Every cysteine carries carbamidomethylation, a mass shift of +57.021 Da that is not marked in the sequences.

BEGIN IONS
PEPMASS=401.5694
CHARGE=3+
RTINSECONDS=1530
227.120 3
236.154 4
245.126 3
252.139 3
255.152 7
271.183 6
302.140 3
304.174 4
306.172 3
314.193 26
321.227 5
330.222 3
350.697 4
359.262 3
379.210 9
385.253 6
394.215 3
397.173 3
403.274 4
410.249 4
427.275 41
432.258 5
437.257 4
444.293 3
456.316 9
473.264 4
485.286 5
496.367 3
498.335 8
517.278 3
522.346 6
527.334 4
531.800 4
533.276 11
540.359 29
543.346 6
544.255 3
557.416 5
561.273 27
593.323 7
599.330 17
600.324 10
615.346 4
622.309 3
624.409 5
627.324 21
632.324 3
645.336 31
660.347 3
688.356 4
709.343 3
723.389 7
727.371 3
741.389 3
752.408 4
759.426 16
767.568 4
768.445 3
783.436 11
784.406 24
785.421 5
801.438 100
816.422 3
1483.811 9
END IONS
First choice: FRQEVSPVIK
Match confidence: 90%
Competing matches: none
Modified residues: none | Bond coverage: 5 of 9 | Residues the ladder does not order: F1-R2, Q3-E4, V8-K10
Fragment annotation: 304.174 is b(2), 359.262 is y(3), 456.316 is y(4), 533.276 is a(4), 543.346 is y(5), 561.273 is b(4), 624.409 is y(6)-18, 660.347 is b(5)

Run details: Protease used: trypsin. Instrument = timsTOF Pro.